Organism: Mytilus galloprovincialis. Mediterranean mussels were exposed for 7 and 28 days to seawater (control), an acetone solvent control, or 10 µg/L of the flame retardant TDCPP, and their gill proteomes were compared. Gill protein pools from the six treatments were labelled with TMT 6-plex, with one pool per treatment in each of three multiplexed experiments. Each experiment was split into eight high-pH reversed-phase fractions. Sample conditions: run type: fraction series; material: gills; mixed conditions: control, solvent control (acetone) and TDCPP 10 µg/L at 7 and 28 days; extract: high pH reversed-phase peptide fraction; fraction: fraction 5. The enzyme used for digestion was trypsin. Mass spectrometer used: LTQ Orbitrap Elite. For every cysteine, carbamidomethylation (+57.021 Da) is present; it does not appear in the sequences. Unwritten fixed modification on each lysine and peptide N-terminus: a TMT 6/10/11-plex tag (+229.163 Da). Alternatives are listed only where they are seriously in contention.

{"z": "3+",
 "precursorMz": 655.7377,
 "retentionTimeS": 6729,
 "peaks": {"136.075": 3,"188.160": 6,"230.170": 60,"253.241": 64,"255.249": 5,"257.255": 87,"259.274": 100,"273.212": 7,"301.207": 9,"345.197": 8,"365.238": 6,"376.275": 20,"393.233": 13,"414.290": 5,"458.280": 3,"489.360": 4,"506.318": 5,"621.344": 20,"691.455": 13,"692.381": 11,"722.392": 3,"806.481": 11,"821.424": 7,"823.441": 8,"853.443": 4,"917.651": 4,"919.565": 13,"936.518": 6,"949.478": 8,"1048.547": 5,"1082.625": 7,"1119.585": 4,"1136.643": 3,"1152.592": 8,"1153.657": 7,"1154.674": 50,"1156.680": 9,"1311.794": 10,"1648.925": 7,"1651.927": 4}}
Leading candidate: AIYDEQVALKK [0.90]
Chemical formula: C82[13C]12H156N17[15N]3O24 | Theoretical neutral mass: 1964.1915 Da | Precursor error: -0.1 ppm | Protein's organism: Mytilus galloprovincialis | Neutral mass: 1964.191 Da | Order not fixed by the main ion series: Y3-D4, L9-K10
Fragment ions: 136.075: imm Y, 230.170: whole tag, 273.212: a1, 301.207: b1, 376.275: y1, 414.290: b2, 692.381: b4, 821.424: b5, 917.651: y4, 949.478: b6, 1048.547: b7, 1119.585: b8